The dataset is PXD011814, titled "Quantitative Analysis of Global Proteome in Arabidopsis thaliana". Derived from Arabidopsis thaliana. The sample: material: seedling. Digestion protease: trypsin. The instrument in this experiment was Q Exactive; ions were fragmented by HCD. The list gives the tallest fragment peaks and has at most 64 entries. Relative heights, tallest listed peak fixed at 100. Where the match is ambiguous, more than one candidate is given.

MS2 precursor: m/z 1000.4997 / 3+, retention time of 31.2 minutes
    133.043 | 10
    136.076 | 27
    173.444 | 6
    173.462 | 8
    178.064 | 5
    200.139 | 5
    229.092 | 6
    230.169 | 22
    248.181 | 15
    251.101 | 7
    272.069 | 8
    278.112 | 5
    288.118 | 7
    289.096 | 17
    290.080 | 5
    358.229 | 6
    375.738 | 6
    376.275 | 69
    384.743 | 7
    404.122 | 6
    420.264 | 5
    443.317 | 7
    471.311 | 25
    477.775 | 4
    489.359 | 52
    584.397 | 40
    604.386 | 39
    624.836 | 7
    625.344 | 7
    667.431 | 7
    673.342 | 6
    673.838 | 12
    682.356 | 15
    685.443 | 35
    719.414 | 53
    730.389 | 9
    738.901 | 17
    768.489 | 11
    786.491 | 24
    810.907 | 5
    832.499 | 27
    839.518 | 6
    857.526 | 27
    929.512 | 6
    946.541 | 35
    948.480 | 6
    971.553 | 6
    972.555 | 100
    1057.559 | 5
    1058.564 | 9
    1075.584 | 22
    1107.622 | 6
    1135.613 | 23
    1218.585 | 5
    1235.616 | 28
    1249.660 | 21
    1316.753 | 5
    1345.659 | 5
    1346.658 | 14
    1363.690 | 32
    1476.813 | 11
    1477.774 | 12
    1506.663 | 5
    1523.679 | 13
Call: [+229.1629]-AGLLTTADYNNLC[+57.0215]QC[+57.0215]ENLDDIK[+229.1629]
Reliability: high
PTMs: a TMT 6/10/11-plex tag on the N-terminus, carbamidomethylation on C13, carbamidomethylation on C15 and a TMT 6/10/11-plex tag on K22
Formula: C121[13C]8H209N31[15N]2O44S2
Calculated mass: 2998.4782 Da
Precursor mass error: -0.3 ppm
Explained intensity: 80%
Neutral mass: 2998.477 Da
Residues whose order the peaks leave open: A1-G2, L12-Q14
Assigned peaks: 972.555 [b8]; 376.275 [y1]; 719.414 [y4]; 489.359 [y2]; 584.397 [b4]; 604.386 [y3]; 946.541 [y6]; 685.443 [b5]; 1363.690 [b11]; 1235.616 [y8]; 857.526 [b7]; 136.076 [imm Y]; 832.499 [y5]; 471.311 [b3]; 786.491 [b6]; 1135.613 [b9]; 230.169 [cleaved tag]; 1075.584 [y7]; 1249.660 [b10]; 289.096 [internal-C[+57.0215]Q]; 768.489 [b6-H2O]; 133.043 [imm C(cam)]; 1058.564 [y7-NH3]; 272.069 [internal-C[+57.0215]E-H2O]; 288.118 [internal-TAD]; 667.431 [b5-H2O]; 443.317 [a3]; 229.092 [internal-NN]; 839.518 [b7-H2O]; 673.342 [y9-H2O^2+]; 1107.622 [a9]; 404.122 [internal-C[+57.0215]EN]; 929.512 [y6-NH3]; 358.229 [b2]; 1057.559 [y7-H2O]; 290.080 [internal-C[+57.0215]E]; 1345.659 [y9-H2O]; 1506.663 [y10-NH3]; 1218.585 [y8-NH3]; 278.112 [internal-YN]